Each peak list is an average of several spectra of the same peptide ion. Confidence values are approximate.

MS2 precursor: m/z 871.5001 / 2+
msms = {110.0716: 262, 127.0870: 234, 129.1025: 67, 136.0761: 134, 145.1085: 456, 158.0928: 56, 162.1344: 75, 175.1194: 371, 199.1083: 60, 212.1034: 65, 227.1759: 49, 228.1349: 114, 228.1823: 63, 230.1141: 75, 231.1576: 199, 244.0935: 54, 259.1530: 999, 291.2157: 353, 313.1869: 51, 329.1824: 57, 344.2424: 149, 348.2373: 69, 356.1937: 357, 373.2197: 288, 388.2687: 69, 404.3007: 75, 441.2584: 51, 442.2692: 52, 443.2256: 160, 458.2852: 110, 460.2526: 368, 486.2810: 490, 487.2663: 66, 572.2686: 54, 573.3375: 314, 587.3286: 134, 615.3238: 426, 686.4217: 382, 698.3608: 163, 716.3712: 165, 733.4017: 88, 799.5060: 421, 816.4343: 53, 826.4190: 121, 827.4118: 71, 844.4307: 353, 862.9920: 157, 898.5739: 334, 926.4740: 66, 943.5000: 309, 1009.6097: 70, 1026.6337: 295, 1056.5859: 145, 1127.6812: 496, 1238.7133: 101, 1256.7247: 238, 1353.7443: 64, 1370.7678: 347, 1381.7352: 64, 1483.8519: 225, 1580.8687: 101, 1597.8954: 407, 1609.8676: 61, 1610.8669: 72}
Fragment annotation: 175.1194 y1 +R; 373.2197 y3 +PT; 460.2526 y4 +S; 573.3375 y5 +L; 686.4217 y6 +I; 799.5060 y7 +I; 898.5739 y8 +V; 1026.6337 y9 +Q; 1127.6812 y10 +T; 1256.7247 y11 +E; 1370.7678 y12 +N; 1483.8519 y13 +L; 259.1530 b1 +[iTRAQ4plex]-N; 486.2810 b3 +LN; 615.3238 b4 +E; 716.3712 b5 +T; 844.4307 b6 +Q; 943.5000 b7 +V; 1056.5859 b8 +I; 158.0928 y1-NH3; 356.1937 y3-NH3; 443.2256 y4-NH3; 1009.6097 y9-NH3; 1238.7133 y11-H2O; 1353.7443 y12-NH3; 698.3608 b5-H2O; 826.4190 b6-H2O; 827.4118 b6-NH3; 926.4740 b7-NH3; 231.1576 a1; 344.2424 a2; 458.2852 a3; 587.3286 a4; 816.4343 a6; 862.9920 p-NH3++; 199.1083 internal PT; 212.1034 internal TQ-H2O; 227.1759 internal II; 228.1349 internal LN; 230.1141 internal TQ; 244.0935 internal NE; 329.1824 internal TQV; 442.2692 internal TQVI; 145.1085 intact tag
Match: [iTRAQ4plex]-NLNETQVIILSPTR - almost certain, 99%
Chemical formula: C73[13C]3H132N21[15N]O24; Monoisotopic mass: 1740.9856 Da; Intensity explained: 81%

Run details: Source species: Plasmodium falciparum. Fragmentation = HCD.